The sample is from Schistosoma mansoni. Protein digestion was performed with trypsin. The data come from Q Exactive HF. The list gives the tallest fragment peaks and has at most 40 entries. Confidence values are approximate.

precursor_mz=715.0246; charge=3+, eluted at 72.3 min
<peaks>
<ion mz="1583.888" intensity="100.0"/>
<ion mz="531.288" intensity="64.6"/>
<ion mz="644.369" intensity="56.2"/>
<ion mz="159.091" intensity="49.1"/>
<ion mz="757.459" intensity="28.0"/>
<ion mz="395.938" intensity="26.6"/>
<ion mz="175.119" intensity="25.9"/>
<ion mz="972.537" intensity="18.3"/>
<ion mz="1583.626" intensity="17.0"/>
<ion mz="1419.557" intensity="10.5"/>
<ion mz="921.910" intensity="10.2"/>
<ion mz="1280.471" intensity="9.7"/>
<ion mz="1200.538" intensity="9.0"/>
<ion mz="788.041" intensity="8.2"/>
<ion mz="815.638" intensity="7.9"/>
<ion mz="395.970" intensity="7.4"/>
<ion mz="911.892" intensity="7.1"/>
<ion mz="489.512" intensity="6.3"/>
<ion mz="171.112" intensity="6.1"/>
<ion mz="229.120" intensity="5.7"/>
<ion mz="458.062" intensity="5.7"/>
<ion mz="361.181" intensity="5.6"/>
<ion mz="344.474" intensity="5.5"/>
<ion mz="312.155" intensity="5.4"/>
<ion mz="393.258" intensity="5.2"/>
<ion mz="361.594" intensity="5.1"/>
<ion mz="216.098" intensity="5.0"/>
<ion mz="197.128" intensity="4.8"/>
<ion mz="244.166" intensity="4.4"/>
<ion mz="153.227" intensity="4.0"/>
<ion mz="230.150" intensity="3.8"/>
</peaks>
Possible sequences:
1. IDWPVDETQSSQLIGLADR - highly likely
Chemical formula: C93H147N25O33 | Mass error: -3.4 ppm | Cleavages seen: 7 of 18 | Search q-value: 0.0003 | From protein: Cadherin domain-containing protein (A0A5K4EDH1) | Protein's organism: Schistosoma mansoni | Order not shown by the fragments: I1-D2, W3-S10, S11-Q12, G15-L16, A17-D18
Fragment matches: 159.091: imm W, 171.112: int IG, 175.119: y1, 197.128: int PV, 216.098: int QS, 229.120: b2, 312.155: int PVD, 361.181: y3, 531.288: y5, 644.369: y6, 757.459: y7, 972.537: y9